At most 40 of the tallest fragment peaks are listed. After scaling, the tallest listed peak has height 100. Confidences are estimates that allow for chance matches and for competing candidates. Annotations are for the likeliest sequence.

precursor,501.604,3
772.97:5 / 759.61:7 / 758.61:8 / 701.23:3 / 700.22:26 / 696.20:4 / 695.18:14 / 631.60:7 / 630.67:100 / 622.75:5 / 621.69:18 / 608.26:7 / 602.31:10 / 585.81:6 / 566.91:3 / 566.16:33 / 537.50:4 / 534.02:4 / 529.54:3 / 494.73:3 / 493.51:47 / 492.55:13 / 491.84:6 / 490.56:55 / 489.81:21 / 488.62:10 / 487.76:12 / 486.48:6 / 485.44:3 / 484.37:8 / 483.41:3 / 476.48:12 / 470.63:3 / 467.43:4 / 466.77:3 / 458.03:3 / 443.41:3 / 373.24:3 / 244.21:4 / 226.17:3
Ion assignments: {"373.24": "b3", "487.76": "y8^2", "537.50": "y9^2", "566.16": "y10^2", "630.67": "y11^2 or b11^2", "695.18": "y12^2"}
Candidate: NEEGVVTNLFRPK, very strong
Chemical formula: C66H107N19O21 | Share of listed intensity explained: 34% | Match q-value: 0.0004 | Protein match: ferredoxin--NADP(+) reductase (SELMODRAFT_25109, D8TAT5) | Organism: Selaginella moellendorffii | Measured neutral mass: 1501.790 Da | Order not shown by the fragments: V6-K13

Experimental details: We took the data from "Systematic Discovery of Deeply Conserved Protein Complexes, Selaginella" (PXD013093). Sample source (organism): Selaginella moellendorffii. Sample conditions: run type: fraction series; material: green tissue; extract: native protein extract, size exclusion chromatography; fraction: SEC fraction 06. The digesting enzyme was trypsin. Note that the instrument was Orbitrap Fusion Lumos. Fragment masses are of low resolution, good to about 0.5 m/z.